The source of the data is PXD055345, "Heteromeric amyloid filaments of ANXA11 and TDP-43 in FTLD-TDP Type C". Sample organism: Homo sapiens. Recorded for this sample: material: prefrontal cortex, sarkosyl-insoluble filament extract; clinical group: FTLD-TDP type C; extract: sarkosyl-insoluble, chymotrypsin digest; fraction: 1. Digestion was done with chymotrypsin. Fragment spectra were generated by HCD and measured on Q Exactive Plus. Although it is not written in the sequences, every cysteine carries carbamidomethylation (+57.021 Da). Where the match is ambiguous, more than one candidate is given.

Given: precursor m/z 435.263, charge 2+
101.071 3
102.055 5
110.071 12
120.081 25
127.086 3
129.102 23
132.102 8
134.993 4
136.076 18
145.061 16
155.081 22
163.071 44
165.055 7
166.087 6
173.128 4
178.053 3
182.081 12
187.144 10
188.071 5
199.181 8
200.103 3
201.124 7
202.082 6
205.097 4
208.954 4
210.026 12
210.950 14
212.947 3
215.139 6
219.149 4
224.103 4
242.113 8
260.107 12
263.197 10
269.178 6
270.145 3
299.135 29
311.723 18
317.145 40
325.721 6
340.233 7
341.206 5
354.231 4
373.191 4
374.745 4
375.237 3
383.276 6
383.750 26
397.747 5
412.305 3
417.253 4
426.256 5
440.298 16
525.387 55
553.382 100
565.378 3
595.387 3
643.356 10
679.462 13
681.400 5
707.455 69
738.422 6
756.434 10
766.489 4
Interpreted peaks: 163.071 (y2 +SG) | 317.145 (y4 +PG) | 643.356 (y7 +RGL) | 756.434 (y8 +L) | 383.276 (b3 +ILR) | 440.298 (b4 +G) | 553.382 (b5 +L) | 325.721 (b6²⁺ +P) | 707.455 (b7 +G) | 354.231 (b7²⁺) | 397.747 (b8²⁺ +S) | 145.061 (y2-H2O) | 202.082 (y3-H2O) | 299.135 (y4-H2O) | 738.422 (y8-H2O) | 199.181 (a2) | 412.305 (a4) | 525.387 (a5) | 679.462 (a7) | 426.256 (p-H2O²⁺) | 127.086 (PG-CO internal) | 155.081 (PG internal) | 224.103 (PGS-H2O internal) | 242.113 (PGS internal)
Suggested sequence: ILRGLPGSG
Assignment confidence: 95%
Alternatives: LLRGLPGSG (prob. 5%)
Mass alone cannot separate the I and L versions.
Elemental formula: C38H68N12O11; Calculated monoisotopic mass: 868.5131 Da; Matched intensity: 60%; Bond coverage: 8 of 8; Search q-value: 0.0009; Neutral mass: 868.511 Da; Specificity: one end was not made by the enzyme